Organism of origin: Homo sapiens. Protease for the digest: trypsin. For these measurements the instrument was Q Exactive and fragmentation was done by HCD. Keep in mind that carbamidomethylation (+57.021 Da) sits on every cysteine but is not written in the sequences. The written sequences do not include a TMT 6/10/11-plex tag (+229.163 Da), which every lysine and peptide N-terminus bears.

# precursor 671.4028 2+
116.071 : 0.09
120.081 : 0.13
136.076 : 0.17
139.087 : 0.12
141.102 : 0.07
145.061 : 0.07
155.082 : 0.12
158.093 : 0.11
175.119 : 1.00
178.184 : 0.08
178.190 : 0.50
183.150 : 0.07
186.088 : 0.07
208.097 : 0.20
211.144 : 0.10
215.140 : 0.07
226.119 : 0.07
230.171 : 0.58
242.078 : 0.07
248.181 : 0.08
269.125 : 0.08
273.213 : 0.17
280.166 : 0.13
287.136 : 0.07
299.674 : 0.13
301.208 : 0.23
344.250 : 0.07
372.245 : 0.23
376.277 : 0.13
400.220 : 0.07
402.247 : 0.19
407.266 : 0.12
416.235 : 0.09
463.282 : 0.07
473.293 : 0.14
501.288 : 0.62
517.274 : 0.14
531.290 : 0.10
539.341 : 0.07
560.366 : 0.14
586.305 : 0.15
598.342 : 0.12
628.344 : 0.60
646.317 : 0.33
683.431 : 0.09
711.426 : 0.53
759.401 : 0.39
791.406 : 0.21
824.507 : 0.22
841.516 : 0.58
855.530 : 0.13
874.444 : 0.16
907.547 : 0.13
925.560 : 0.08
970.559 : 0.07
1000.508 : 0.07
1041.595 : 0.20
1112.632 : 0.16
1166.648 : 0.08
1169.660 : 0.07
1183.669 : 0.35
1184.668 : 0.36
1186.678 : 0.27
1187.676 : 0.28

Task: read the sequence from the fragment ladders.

The precursor appears at m/z 671.4028 with charge 2+; its neutral mass is 1340.791 Da.

y series, reading in from the C-terminus, initial value water plus a proton (19.018):
y1 175.119: +156.101 = R
y? 841.516: +666.397 = unidentified residues
y? 970.559: +129.043 = E
y? 1041.595: +71.036 = A
Step from the final y ion to the whole peptide (MH+): 300.20 = A with the terminal +229.16

b series (read from the N-terminus; start 1.007, a proton):
b1 301.208: +300.201 = A with the terminal +229.16
b2 372.245: +71.037 = A
b3 501.288: +129.043 = E
b4 598.342: +97.054 = P
b5 711.426: +113.084 = L/I
b6 824.507: +113.081 = L/I
b7 925.560: +101.053 = T
From the end of the b ladder to the whole peptide (MH+, less water): 398.23 = unidentified residues

From b 925.560, y 175.119 and the neutral mass: 242.13 = possibly E + L/I

Result: AAEPLLT[gap 242.13]R, incomplete where a mass is shown. Mass does not tell L from I, so L stands for either.

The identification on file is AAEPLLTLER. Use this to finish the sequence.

242.13: LE, 242.127 by calculation
Peptide mass: 1340.787 Da (calculated).

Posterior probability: 0.99
Peak assignments:
mz,ion
175.119,y(1)
841.516,y(7)
970.559,y(8)
1041.595,y(9)
301.208,b(1)
372.245,b(2)
501.288,b(3)
598.342,b(4)
711.426,b(5)
824.507,b(6)
925.560,b(7)
158.093,y(1)-NH3
287.136,y(2)-NH3
400.220,y(3)-NH3
907.547,b(7)-H2O
273.213,a(1)
344.250,a(2)
473.293,a(3)
683.431,a(5)
230.171,whole tag